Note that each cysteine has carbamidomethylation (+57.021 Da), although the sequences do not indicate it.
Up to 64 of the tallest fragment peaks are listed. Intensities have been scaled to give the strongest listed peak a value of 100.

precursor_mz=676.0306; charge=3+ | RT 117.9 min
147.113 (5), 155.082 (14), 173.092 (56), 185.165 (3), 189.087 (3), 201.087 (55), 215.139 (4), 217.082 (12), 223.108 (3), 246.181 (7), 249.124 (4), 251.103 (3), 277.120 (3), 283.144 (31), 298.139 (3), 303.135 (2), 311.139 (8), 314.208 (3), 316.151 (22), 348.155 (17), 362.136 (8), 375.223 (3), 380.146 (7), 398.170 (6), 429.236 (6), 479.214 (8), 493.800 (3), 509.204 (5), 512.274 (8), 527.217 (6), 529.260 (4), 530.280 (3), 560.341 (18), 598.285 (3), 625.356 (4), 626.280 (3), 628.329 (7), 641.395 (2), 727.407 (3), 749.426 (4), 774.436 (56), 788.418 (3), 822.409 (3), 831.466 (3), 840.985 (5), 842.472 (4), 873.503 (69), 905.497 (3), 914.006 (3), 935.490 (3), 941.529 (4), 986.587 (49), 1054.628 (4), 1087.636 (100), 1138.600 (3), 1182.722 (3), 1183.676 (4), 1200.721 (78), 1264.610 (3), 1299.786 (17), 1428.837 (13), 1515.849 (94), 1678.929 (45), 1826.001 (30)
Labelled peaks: 1087.636 (y10), 1515.849 (y14), 1200.721 (y11), 873.503 (y8), 173.092 (a2), 774.436 (y7), 201.087 (b2), 986.587 (y9), 1678.929 (y15), 283.144 (internal-FY-CO), 1826.001 (y16), 316.151 (internal-SEV), 560.341 (y5), 348.155 (b3), 1299.786 (y12), 1428.837 (y13), 217.082 (internal-SE), 311.139 (internal-FY), 479.214 (internal-YSEV), 362.136 (internal-YSE-H2O), 380.146 (internal-YSE), 246.181 (y2), 398.170 (internal-FYS), 429.236 (internal-SEVL), 527.217 (internal-EFYS), 147.113 (y1), 249.124 (internal-EF-CO), 749.426 (y14-H2O++), 215.139 (internal-LT), 298.139 (internal-SEV-H2O), 1182.722 (y11-H2O), 314.208 (internal-VLT), 375.223 (y3), 223.108 (internal-YS-CO), 277.120 (internal-EF), 493.800 (y9++), 189.087 (internal-SE-CO), 251.103 (internal-YS), 641.395 (y12-H2O++)
Candidate sequences:
#1 AEFYSEVLTLVVDGKEVK	0.99
Theoretical neutral mass: 2025.0670 Da | Share of listed intensity explained: 89% | Cleavages seen: 14 of 17 | Stretches of unproven order: A1-E2, V12-D13, G14-K15

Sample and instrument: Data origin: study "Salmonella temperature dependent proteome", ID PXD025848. In terms of species, the sample is from Salmonella enterica subsp. enterica serovar Typhimurium str. 14028S. Experimental condition: strain: 14028s (NCTC 12023); genotype: wild type; material: whole cell lysate; treatment: growth temperature 20 °C; medium: LB medium. Protein digestion was performed with trypsin. Instrument: Q Exactive.